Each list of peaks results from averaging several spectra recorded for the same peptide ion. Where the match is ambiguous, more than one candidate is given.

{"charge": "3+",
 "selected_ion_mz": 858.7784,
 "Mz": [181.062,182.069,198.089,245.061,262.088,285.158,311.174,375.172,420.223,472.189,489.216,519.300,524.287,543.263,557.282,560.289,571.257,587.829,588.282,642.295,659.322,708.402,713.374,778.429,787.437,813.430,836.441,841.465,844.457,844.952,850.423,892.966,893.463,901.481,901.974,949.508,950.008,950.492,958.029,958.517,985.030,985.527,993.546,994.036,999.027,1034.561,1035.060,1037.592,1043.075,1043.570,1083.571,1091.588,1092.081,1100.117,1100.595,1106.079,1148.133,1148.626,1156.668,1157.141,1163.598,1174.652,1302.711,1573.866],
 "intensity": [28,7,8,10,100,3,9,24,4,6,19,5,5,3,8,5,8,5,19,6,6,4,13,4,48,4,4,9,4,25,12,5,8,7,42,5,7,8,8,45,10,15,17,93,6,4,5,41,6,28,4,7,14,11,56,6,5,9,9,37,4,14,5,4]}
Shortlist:
1. NM[Oxidation]INVALNN[Deamidated]GTLQHPVKGVHTGSR, highly likely, 95%
PTMs: oxidation on M2 and deamidation on N9; Calculated mass: 2573.3133 Da; Matched intensity: 85%; Bonds covered: 16 of 23; Species: Escherichia coli
Identified fragments: {"262.088": "b2", "994.036": "y19++", "1100.595": "y21++", "787.437": "y15++", "958.517": "y18++", "901.974": "y17++", "1037.592": "y10", "1157.141": "y22++", "1043.570": "y20++", "844.952": "y16++", "375.172": "b3", "489.216": "b4", "588.282": "b5", "985.527": "y19-NH3++", "1092.081": "y21-NH3++", "1174.652": "y11", "713.374": "y7", "245.061": "b2-NH3", "985.030": "y19-H2O++", "1148.626": "y22-NH3++", "841.465": "y8", "311.174": "b3-CH4SO", "893.463": "y17-NH3++", "557.282": "y5", "571.257": "b5-NH3", "198.089": "b2-CH4SO", "1091.588": "y21-H2O++", "950.008": "y18-NH3++", "472.189": "b4-NH3", "659.322": "b6", "642.295": "b6-NH3", "949.508": "y18-H2O++", "1035.060": "y20-NH3++", "519.300": "y10++", "560.289": "a5", "524.287": "b5-CH4SO", "587.829": "y11++", "1302.711": "y12", "892.966": "y17-H2O++", "420.223": "y4", "1573.866": "y15", "836.441": "y16-NH3++", "708.402": "y13++", "1034.561": "y20-H2O++", "778.429": "y15-H2O++", "285.158": "internal NVA"}

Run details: organism=Escherichia coli. How were the ions fragmented? By HCD.